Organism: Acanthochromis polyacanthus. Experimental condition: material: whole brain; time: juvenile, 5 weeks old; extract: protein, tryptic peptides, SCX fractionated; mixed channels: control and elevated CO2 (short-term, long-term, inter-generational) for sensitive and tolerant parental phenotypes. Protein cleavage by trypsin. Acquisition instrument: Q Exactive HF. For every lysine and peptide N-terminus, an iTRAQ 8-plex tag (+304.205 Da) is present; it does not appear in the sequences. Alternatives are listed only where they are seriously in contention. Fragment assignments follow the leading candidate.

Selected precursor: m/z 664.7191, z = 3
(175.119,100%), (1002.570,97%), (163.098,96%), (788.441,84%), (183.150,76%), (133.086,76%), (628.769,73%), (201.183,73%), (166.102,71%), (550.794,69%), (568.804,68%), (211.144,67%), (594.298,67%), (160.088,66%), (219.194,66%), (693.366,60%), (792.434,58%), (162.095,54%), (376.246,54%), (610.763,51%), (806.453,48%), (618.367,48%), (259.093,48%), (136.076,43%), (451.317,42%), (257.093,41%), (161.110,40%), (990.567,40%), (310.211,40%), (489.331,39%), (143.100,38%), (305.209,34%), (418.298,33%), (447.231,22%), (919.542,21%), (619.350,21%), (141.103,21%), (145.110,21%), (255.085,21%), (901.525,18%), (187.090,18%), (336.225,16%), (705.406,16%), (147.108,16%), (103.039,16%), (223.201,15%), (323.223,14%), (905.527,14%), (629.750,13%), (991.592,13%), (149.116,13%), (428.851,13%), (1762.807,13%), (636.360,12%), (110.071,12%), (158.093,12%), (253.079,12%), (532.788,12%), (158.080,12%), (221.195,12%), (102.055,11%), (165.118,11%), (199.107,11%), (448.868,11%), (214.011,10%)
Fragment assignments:
175.119 → y1
447.231 → y4
594.298 → y5
693.366 → y6
792.434 → y7
905.527 → y8
1002.570 → y9
376.246 → b1
489.331 → b2
705.406 → b4
806.453 → b5
919.542 → b6
990.567 → b7
158.093 → y1-NH3
788.441 → b5-H2O
901.525 → b6-H2O
310.211 → int. PIV
102.055 → immonium E
305.209 → intact tag
Ranking:
#1 ALESTIAPIVVFASNR (near certain)
Chemical formula: C83[13C]7H150N23[15N]O26 | Calculated monoisotopic mass: 1991.1358 Da | Mass error: -0.2 ppm | Backbone bonds with an ion: 12 of 15 | Taxon: Acanthochromis polyacanthus | Measured neutral mass: 1991.135 Da | Order taken from the database: E3-S4, A13-N15